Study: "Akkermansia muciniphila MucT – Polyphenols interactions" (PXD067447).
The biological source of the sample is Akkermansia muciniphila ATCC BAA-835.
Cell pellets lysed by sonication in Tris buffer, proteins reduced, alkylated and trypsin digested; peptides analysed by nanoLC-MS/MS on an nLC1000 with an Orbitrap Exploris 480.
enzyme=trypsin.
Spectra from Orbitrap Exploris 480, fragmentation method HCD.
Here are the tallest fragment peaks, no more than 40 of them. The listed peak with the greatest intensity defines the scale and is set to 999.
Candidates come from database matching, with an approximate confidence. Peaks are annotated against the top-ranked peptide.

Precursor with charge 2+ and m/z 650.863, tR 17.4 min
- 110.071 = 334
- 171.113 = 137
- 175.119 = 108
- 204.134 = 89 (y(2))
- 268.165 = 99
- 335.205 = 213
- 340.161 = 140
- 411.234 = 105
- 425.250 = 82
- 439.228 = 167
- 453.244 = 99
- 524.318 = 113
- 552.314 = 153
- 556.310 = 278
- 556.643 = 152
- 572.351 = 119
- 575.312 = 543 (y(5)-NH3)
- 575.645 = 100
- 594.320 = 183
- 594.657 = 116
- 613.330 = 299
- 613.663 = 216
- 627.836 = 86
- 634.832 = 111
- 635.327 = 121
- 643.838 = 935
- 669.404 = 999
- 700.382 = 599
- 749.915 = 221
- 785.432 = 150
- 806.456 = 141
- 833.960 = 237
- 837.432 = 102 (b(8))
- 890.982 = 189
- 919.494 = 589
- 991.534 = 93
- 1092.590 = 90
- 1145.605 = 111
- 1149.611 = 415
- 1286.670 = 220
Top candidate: NQRPAAAQFLGK
Reliability: weak, 60%
Runners-up: none in contention
Another precursor seems to contribute: LGGGPAVIHGTANHPNLVAR, charge 3, m/z 651.03; its peaks: 171.113 b(2); 175.119 y(1); 453.244 b(6); 552.314 b(7); 572.351 y(5); 669.404 y(6); 1092.590 y(10); 1145.605 b(13); 1149.611 y(11); 1286.670 y(12)